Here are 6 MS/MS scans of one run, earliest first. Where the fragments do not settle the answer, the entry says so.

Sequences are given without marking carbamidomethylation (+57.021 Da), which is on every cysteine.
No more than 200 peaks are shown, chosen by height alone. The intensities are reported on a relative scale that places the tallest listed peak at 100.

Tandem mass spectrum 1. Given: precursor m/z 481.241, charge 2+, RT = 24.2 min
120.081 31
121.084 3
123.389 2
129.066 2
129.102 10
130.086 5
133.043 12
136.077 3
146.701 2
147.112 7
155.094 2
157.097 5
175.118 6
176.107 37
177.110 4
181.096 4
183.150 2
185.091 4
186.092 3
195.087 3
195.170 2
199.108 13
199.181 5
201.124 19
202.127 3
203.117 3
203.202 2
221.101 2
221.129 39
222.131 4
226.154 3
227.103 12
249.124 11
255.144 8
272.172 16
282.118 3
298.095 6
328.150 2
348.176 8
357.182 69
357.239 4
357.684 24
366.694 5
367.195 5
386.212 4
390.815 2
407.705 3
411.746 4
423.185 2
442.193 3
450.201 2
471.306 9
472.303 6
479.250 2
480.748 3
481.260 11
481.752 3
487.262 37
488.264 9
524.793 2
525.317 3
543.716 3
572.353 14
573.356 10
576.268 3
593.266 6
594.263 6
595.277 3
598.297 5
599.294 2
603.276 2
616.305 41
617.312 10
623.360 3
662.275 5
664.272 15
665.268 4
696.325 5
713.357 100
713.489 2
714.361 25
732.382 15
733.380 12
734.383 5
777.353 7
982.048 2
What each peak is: y6 at 713.357 | y6++ at 357.182 | y5 at 616.305 | a2 at 221.129 | y4 at 487.262 | immonium F at 120.081 | y6 13C at 714.361 | y6++ 13C at 357.684 | y2 at 272.172 | int(TP) at 199.108 | int(PE) at 227.103 | b2 at 249.124 | y5 13C at 617.312 | y4 13C at 488.264 | y6-H2O++ at 348.176 | y2-NH3 at 255.144 | y1 at 175.118 | y5-H2O at 598.297 | y6-NH3 at 696.325 | a2 13C at 222.131 | y3 at 386.212 | int(TP-H2O) at 181.096 | int(PETN) at 442.193 | immonium F 13C at 121.084 | y7++ at 407.705 | b5 at 576.268 | int(TPE) at 328.150
Leading candidate: FTPETNPR
Assignment confidence: very strong, 99%
Competing matches: none in contention

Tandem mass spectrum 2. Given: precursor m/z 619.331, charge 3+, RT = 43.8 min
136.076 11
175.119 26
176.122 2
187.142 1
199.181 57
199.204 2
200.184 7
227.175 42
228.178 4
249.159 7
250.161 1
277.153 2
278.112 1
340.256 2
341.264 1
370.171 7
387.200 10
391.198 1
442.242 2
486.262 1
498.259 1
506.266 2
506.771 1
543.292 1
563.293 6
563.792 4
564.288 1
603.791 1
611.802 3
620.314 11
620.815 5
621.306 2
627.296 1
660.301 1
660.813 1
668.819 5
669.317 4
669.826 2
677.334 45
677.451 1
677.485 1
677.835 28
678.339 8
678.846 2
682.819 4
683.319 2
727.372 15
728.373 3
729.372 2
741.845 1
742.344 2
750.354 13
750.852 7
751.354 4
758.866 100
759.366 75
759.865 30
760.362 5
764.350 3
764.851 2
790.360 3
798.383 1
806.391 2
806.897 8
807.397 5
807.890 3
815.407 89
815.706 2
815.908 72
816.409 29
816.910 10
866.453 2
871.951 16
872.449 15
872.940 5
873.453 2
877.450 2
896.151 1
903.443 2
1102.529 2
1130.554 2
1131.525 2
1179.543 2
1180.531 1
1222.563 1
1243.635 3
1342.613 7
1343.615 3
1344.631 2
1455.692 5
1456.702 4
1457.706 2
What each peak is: y13++ at 758.866 | y14++ at 815.407 | y13++ 13C at 759.366 | y14++ 13C at 815.908 | a2 at 199.181 | y12++ at 677.334 | b2 at 227.175 | y13++ 13C2 at 759.865 | y14++ 13C2 at 816.409 | y12++ 13C at 677.835 | y1 at 175.119 | y15++ at 871.951 | y15++ 13C at 872.449 | y13-NH3++ at 750.354 | immonium Y at 136.076 | y3 at 387.200 | y14++ 13C3 at 816.910 | y14-NH3++ at 806.897 | y12++ 13C2 at 678.339 | int(IY-CO) at 249.159 | a2 13C at 200.184 | y3-NH3 at 370.171 | y13-NH3++ 13C at 750.852 | y13++ 13C3 at 760.362 | y14-NH3++ 13C at 807.397 | y12-NH3++ at 668.819 | y12-NH3++ 13C at 669.317 | b2 13C at 228.178 | y13-NH3++ 13C2 at 751.354 | y12++ 13C3 at 678.846 | b3 at 340.256 | int(IY) at 277.153 | y1 13C at 176.122 | y14-H2O++ at 806.391 | int(IY-CO) 13C at 250.161 | y4 at 486.262 | y5 at 543.292
Leading candidate: LLIYSASYRYT[Dehydrated]GVPDR
Assignment confidence: very weak, 35%
Competing matches: LLIYS[Dehydrated]ASYRYTGVPDR (very weak, 25%); LLIYSAS[Dehydrated]YRYTGVPDR (very weak, 25%)
Too few site-determining ions to place the modification firmly.

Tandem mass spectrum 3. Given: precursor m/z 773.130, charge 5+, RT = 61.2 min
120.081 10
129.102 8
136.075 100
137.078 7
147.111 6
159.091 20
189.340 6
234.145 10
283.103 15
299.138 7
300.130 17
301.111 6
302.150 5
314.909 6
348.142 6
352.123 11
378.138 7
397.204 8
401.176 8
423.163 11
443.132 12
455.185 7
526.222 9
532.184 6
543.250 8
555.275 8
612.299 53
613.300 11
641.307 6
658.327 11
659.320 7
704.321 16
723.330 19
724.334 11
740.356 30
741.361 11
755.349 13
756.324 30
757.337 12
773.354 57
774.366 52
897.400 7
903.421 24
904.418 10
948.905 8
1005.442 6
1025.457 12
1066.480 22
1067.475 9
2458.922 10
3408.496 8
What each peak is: immonium Y at 136.075 | y6 at 612.299 | y7 at 740.356 | y8 at 903.421 | y9 at 1066.480 | immonium W at 159.091 | y7-NH3 at 723.330 | b3-H2O at 283.103 | b4-H2O at 443.132 | y7-NH3 13C at 724.334 | y6 13C at 613.300 | y7 13C at 741.361 | y8 13C at 904.418 | y2 at 234.145 | y9 13C at 1067.475 | y3 at 397.204 | y1-H2O at 129.102 | y5 at 555.275 | immonium Y 13C at 137.078 | y1 at 147.111 | b5 at 532.184 | b3 at 301.111
Leading candidate: EGNCAEQDGSGWWMNKCHAGHLNGVYYQGGTYSK
Assignment confidence: strong, 90%
Competing matches: none in contention

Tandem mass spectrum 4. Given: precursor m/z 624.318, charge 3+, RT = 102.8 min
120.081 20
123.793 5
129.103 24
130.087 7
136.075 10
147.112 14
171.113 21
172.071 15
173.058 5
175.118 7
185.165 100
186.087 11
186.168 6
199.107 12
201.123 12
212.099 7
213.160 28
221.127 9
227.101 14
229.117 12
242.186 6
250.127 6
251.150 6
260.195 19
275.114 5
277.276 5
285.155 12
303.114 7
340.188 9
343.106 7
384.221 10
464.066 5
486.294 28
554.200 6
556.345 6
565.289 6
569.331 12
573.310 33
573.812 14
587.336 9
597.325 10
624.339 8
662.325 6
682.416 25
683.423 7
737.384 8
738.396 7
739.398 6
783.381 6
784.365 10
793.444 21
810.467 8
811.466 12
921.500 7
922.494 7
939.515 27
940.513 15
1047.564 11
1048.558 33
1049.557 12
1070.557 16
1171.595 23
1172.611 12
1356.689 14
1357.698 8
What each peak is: a2 at 185.165 | b2 at 213.160 | y4 at 486.294 | y8 at 939.515 | y6 at 682.416 | y1-H2O at 129.103 | y10 at 1171.595 | y7-NH3 at 793.444 | int(IG) at 171.113 | y2 at 260.195 | y9 at 1070.557 | int(GN) at 172.071 | y8 13C at 940.513 | y12 at 1356.689 | y1 at 147.112 | int(PE) at 227.101 | y5 at 569.331 | int(PE-CO) at 199.107 | int(IGN) at 285.155 | int(GQ) at 186.087 | b4 at 384.221 | b8-NH3 at 784.365 | int(PEL) at 340.188 | y7 at 810.467 | y12 13C at 1357.698 | y6 13C at 683.423 | y8-NH3 at 922.494 | y8-H2O at 921.500 | y1-NH3 at 130.087 | int(GNM) at 303.114 | a2 13C at 186.168 | b8-H2O at 783.381 | a3 at 242.186
Leading candidate: VIGNMGQTMEQLT[Dehydrated]PELK
Assignment confidence: strong, 85%
Competing matches: none in contention

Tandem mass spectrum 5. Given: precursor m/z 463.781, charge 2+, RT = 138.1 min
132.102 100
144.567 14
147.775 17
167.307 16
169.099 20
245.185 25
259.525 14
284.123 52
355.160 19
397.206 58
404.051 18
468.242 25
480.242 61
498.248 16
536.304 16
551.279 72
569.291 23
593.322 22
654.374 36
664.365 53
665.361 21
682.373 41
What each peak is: y1 at 132.102 | b6-H2O at 551.279 | int(PGEL) at 397.206 | b7-H2O at 664.365 | int(PGE) at 284.123 | b7 at 682.373 | y2 at 245.185 | b5 at 468.242 | b6 at 569.291 | b2 at 169.099 | b4 at 355.160
Leading candidate: APGELTIIL
Assignment confidence: very strong, 99%
Competing matches: none in contention

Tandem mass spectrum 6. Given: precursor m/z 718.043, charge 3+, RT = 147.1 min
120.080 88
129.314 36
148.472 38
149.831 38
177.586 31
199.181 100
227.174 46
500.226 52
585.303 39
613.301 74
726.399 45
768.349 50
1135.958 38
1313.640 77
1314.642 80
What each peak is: a2 at 199.181 | immonium F at 120.080 | y11 13C at 1314.642 | y11 at 1313.640 | int(NTFH) at 500.226 | y6 at 768.349 | b2 at 227.174 | b6 at 726.399
Leading candidate: ILNTFHIPSFTIDFVEMK
Assignment confidence: weak, 60%
Competing matches: none in contention

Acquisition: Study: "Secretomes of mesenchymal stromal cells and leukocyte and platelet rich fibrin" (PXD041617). The sample under study is from Homo sapiens. Conditions of this sample: material: L-PRF conditioned medium; extract: conditioned medium, 3 kDa ultrafiltration. Cleavage enzyme: trypsin. Peptides were fragmented with HCD and the spectra were recorded on LTQ Orbitrap Elite.